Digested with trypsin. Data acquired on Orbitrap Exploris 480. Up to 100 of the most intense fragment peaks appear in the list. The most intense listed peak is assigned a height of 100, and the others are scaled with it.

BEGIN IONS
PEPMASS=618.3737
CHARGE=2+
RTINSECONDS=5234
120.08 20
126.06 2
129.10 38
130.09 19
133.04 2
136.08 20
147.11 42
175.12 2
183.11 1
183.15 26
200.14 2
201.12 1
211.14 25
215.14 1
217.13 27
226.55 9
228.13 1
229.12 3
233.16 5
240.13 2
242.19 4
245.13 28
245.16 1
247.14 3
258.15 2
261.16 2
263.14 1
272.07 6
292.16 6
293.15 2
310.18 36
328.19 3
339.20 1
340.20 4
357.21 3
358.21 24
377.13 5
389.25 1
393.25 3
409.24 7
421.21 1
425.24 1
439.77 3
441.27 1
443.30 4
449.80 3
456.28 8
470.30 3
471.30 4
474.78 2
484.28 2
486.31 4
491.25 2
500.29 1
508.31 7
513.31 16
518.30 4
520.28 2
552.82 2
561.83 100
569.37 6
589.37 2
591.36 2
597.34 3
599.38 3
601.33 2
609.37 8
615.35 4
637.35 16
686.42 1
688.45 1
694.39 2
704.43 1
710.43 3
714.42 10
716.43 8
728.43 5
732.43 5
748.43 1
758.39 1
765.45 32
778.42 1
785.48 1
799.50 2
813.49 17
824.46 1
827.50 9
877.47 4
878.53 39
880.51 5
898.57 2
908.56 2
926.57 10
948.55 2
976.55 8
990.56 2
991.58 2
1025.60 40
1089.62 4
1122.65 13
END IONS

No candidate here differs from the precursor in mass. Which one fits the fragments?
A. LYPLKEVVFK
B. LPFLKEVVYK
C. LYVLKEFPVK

(B)
Matched b and y ions stand at 5 for A, 19 for B and 6 for C.

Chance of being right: 99%
Annotation: {"561.83": "y9^2+", "147.11": "y1", "1025.60": "y8", "878.53": "y7", "129.10": "y1-H2O", "310.18": "y2", "765.45": "y6", "245.13": "int(PF)", "217.13": "int(PF-CO)", "183.15": "a2", "211.14": "b2", "358.21": "b3", "120.08": "imm(F)", "136.08": "imm(Y)", "130.09": "y1-NH3", "513.31": "y8^2+", "637.35": "y5", "1122.65": "y9", "714.42": "int(PFLKEV)", "926.57": "b8", "827.50": "b7", "609.37": "precursor-H2O^2+", "456.28": "int(KEVV)", "409.24": "y3", "508.31": "y4", "292.16": "y2-H2O", "728.43": "b6", "233.16": "int(FL-CO)", "486.31": "int(PFLK)", "518.30": "int(FLKE)", "471.30": "b4", "615.35": "int(PFLKE)", "1089.62": "b9", "443.30": "a4", "242.19": "int(LK)", "340.20": "b3-H2O", "328.19": "int(EVV)", "470.30": "int(LKEV)", "439.77": "y7^2+", "229.12": "int(EV)", "357.21": "int(KEV)", "258.15": "int(KE)", "552.82": "y9-H2O^2+", "908.56": "b8-H2O", "261.16": "int(FL)", "491.25": "int(EVVY)", "898.57": "a8", "293.15": "y2-NH3", "799.50": "a7", "240.13": "int(KE-H2O)", "263.14": "int(VY)", "201.12": "int(EV-CO)", "389.25": "int(FLK)", "339.20": "int(KEV-H2O)"}